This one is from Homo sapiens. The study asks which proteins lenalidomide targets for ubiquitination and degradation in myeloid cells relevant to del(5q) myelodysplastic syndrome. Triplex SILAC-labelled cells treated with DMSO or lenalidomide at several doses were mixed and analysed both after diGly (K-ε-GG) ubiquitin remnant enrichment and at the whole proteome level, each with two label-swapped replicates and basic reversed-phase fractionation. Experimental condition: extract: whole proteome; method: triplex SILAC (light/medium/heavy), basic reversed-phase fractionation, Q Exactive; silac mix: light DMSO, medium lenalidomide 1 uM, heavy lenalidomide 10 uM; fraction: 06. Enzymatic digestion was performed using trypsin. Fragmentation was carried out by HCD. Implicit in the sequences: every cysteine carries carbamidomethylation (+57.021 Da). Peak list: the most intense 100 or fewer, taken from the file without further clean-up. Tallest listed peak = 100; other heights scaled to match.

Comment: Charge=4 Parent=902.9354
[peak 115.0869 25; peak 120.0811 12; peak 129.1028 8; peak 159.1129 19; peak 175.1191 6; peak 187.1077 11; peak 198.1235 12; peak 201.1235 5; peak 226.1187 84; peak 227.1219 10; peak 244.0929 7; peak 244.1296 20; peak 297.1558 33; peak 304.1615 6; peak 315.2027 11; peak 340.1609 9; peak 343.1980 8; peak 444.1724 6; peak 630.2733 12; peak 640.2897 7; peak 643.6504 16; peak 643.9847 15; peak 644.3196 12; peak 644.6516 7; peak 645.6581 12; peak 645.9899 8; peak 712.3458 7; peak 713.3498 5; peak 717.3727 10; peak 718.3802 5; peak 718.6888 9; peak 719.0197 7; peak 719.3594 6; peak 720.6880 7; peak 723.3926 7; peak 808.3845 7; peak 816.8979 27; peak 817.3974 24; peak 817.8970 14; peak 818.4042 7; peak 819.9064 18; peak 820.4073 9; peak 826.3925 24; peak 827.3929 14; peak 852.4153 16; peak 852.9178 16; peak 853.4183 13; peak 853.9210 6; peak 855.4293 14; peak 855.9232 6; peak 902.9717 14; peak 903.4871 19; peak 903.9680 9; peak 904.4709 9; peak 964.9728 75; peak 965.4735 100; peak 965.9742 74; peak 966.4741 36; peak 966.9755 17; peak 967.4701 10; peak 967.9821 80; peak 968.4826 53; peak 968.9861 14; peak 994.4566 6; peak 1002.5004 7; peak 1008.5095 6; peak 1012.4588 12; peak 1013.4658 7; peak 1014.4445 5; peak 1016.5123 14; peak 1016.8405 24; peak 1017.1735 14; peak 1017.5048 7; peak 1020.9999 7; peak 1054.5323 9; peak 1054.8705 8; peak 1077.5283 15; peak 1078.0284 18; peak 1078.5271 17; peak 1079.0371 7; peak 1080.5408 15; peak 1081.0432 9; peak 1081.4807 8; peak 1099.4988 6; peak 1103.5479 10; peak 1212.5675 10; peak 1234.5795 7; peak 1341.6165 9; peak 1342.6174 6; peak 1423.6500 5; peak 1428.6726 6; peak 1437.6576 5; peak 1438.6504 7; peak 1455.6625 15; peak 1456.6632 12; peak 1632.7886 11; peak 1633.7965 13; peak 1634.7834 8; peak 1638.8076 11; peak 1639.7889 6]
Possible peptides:
  SVGVGDDPVGESLENPQPQAPLGMMTGLDHYIER	99%
Elemental formula: C154H242N42O54S2; Error: +5.6 ppm; Source protein: KN motif and ankyrin repeat domain-containing protein 1 (KANK1, Q14678); Species: Homo sapiens; Residues the ladder does not order: S1-V2, G5-D7, P8-V9, G10-E11, P16-Q17, P18-Q19, P21-M24, G27-D29, H30-I32
Peak labels: a2 at 159.11; y1 at 175.12; b2 at 187.11; internal SL at 201.12; b3-H2O at 226.12; b3-H2O M+1 at 227.12; internal EN at 244.09; b3 at 244.13; internal PQA at 297.16; y2 at 304.16; a4 at 315.20; internal NPQ at 340.16; b4 at 343.20; b7 at 630.27; y17+++ at 643.65; y17+++ M+1 at 643.98; y17+++ M+2 at 644.32; y17+++ M+3 at 644.65; y5 at 717.37; y5 M+1 at 718.38; y19+++ at 718.69; y19+++ M+1 at 719.02; y19+++ M+2 at 719.36; b9-H2O at 808.38; y14++ at 816.90; y14++ M+1 at 817.40; y14++ M+2 at 817.90; y14++ M+3 at 818.40; b9 at 826.39; b9 M+1 at 827.39; y15++ at 852.42; y15++ M+1 at 852.92; y15++ M+2 at 853.42; y15++ M+3 at 853.92; y17++ at 964.97; y17++ M+1 at 965.47; y17++ M+2 at 965.97; y17++ M+3 at 966.47; b11-H2O at 994.46; y8 at 1002.50; b11 at 1012.46; b11 M+1 at 1013.47; y19++ at 1077.53; y19++ M+1 at 1078.03; y19++ M+2 at 1078.53; y19++ M+3 at 1079.04; b12-H2O at 1081.48; b12 at 1099.50; y9 at 1103.55; b13 at 1212.57; y10 at 1234.58; b14 at 1341.62; b14 M+1 at 1342.62; b15-H2O at 1437.66; b15-H2O M+1 at 1438.65; b15 at 1455.66; b15 M+1 at 1456.66; y14 at 1632.79; y14 M+1 at 1633.80